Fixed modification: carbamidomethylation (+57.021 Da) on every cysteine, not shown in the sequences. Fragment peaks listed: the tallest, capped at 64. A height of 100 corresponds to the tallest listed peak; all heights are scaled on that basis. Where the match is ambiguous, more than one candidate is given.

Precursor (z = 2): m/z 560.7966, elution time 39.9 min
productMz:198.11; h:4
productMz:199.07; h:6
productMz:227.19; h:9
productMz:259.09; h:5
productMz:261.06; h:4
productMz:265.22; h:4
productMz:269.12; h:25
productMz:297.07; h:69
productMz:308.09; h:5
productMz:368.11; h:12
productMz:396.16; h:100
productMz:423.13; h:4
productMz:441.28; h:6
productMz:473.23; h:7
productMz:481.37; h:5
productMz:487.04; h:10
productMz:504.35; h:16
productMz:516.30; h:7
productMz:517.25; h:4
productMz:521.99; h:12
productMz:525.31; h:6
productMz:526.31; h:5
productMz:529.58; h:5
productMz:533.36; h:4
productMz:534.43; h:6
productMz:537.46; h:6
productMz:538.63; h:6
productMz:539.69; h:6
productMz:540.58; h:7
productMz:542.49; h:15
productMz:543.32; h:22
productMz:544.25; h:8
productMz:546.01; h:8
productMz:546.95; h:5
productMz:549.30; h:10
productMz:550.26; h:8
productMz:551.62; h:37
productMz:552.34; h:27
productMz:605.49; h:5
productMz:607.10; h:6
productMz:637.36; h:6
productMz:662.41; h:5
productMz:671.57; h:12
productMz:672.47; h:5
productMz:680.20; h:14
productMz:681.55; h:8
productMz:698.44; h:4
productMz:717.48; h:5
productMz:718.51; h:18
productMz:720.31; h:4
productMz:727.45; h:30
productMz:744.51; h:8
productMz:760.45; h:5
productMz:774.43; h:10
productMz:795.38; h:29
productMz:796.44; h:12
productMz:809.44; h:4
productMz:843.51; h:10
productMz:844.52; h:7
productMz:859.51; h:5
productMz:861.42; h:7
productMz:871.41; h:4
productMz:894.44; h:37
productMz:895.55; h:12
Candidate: (+26)-LSVDQEYLK (confidence 55%)
Precursor neutral mass: 1119.579 Da
Peak annotations:
ion	m/z
a2	199.07
b2	227.19
b4	441.28
parent-H2O^2+	551.62
y4	552.34
y5-H2O	662.41
b6	698.44
y6	795.38
y6 iso1	796.44
b7	861.42
y7	894.44
y7 iso1	895.55

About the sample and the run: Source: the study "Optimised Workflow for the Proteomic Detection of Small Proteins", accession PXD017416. Derived from Bacillus subtilis subsp. subtilis str. 168. Sample conditions: strain: 168 trp+; material: cells (intracellular proteins); extract: Lys-C digest; method: LTQ Orbitrap Elite, CID. Note that fragmentation was by CID. MS2 resolution: low (0.5 m/z tolerance).